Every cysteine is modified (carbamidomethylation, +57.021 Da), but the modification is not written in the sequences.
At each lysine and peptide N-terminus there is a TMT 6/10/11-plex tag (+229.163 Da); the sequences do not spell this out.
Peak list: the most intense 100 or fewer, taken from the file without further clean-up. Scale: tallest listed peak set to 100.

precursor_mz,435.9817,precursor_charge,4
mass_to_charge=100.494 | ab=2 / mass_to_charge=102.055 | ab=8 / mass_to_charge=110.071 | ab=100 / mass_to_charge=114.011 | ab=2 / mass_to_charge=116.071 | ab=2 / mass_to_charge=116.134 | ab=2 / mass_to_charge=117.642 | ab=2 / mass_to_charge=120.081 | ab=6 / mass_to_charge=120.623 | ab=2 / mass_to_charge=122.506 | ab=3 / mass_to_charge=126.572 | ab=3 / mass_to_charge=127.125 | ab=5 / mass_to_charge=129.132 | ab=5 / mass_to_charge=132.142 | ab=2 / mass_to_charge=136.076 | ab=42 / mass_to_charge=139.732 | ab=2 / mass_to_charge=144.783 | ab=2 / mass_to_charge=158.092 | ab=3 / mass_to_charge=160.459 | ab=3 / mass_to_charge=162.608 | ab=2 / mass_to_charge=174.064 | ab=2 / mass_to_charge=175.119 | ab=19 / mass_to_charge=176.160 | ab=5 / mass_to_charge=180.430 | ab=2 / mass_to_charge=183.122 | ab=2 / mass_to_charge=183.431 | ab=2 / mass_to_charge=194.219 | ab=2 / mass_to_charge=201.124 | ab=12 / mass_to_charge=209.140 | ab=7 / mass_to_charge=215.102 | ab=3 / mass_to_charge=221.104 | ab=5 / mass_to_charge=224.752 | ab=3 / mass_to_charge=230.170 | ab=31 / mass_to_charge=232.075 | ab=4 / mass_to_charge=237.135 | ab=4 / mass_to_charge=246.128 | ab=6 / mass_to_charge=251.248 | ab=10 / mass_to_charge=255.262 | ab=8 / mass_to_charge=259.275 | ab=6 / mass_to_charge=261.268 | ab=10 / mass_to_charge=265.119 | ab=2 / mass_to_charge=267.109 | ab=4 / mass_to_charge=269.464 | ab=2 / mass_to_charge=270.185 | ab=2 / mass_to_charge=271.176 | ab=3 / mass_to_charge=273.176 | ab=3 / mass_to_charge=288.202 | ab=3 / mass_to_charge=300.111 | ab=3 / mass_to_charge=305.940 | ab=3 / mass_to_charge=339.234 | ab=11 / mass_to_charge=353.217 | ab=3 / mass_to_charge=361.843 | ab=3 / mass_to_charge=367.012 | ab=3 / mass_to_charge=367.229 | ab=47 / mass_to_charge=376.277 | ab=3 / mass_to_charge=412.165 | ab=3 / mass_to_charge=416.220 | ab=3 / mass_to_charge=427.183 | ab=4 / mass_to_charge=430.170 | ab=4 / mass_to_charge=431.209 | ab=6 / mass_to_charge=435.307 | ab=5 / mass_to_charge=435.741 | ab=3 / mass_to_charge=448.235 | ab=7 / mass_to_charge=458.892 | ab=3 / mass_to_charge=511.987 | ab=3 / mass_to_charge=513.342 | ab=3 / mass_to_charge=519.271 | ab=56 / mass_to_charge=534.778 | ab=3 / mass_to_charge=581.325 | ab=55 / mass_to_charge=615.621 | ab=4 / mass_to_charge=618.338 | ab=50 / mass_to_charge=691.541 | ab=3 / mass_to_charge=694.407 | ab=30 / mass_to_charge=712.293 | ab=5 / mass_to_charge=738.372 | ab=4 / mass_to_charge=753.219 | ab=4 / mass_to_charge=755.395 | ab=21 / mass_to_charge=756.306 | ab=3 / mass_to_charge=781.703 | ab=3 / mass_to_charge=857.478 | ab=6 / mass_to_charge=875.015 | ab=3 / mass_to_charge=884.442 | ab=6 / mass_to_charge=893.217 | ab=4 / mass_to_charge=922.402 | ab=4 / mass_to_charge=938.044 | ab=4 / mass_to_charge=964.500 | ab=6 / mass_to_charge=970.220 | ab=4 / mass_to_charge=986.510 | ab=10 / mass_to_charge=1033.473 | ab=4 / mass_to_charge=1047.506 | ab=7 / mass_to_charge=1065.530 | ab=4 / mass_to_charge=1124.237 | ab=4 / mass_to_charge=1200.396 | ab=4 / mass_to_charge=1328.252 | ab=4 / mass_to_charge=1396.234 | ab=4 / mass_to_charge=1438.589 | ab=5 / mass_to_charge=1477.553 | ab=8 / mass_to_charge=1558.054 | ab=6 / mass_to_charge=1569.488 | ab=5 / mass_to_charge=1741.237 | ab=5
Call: HVDIYEHVACLR - 0.99
PTMs: only the fixed ones; Molecular formula: C74[13C]4H122N21[15N]O21S; Calculated monoisotopic mass: 1739.8980 Da; Mass error: -0.2 ppm; Explained intensity: 67%; Bonds covered: 10 of 11; Residues whose order the peaks leave open: V2-D3
Fragment matches:
102.055	immonium E
110.071	immonium H
127.125	reporter ion
129.132	reporter ion
136.076	immonium Y
158.092	y1-NH3
175.119	y1
209.140	int(HV-CO)
215.102	int(VD)
230.170	whole tag
232.075	int(AC)
237.135	int(HV)
267.109	int(EH)
271.176	y2-NH3
288.202	y2
339.234	a1
367.229	b1
430.170	int(YEH)
431.209	y3-NH3
448.235	y3
519.271	y4
581.325	b3
618.338	y5
694.407	b4
738.372	y6-NH3
755.395	y6
857.478	b5
884.442	y7
986.510	b6
1047.506	y8

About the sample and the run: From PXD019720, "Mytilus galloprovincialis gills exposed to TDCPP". The sample analysed here came from Mytilus galloprovincialis. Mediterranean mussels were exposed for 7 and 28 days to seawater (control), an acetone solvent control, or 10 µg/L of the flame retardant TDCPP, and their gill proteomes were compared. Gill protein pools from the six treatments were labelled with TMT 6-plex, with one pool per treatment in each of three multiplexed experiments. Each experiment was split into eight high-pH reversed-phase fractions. Sample details: run type: fraction series; material: gills; mixed conditions: control, solvent control (acetone) and TDCPP 10 µg/L at 7 and 28 days; extract: high pH reversed-phase peptide fraction; fraction: fraction 4. Cleavage enzyme: trypsin. Data were collected on LTQ Orbitrap Elite.